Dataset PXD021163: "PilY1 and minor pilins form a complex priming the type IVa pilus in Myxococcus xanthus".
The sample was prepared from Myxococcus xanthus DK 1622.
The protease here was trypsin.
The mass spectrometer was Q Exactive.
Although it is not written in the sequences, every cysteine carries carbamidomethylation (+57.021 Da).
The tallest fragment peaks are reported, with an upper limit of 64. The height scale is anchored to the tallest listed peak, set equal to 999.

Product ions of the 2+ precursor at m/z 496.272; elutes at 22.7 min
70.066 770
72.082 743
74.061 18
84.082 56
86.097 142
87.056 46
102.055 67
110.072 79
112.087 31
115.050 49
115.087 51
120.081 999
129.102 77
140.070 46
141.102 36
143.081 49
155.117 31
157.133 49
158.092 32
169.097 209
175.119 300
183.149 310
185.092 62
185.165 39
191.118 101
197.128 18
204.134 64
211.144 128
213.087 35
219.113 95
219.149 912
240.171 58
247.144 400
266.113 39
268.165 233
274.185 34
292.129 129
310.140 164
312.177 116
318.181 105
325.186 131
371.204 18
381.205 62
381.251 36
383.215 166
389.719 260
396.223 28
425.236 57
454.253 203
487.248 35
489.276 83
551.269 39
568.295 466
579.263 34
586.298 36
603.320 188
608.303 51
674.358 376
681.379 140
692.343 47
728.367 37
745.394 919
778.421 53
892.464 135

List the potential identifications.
{"VFAANTNVR": 0.99}

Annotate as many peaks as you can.
72.082  V immonium
74.061  T immonium
87.056  N immonium
112.087  R-17 immonium
115.087  internal-AA-28
120.081  F immonium
143.081  internal-AA
158.092  y1-17
175.119  y1
191.118  internal-FA-28
219.113  internal-FA
219.149  a2
247.144  b2
274.185  y2
318.181  b3
371.204  b4-18
489.276  y4
586.298  b6-18
603.320  y5
674.358  y6
728.367  y7-17
745.394  y7
892.464  y8

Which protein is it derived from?
Matrix-associated zinc metalloprotease FibA (fibA, Q1CZD2), residues 141 to 149.

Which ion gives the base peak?
m/z 120.081 represents F immonium, namely the immonium ion of phenylalanine.

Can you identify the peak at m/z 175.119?
The ion at m/z 175.119 is y1, corresponding to the last residue (R), charge 1+.

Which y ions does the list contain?
y1, y2, y4, y5, y6, y7 and y8.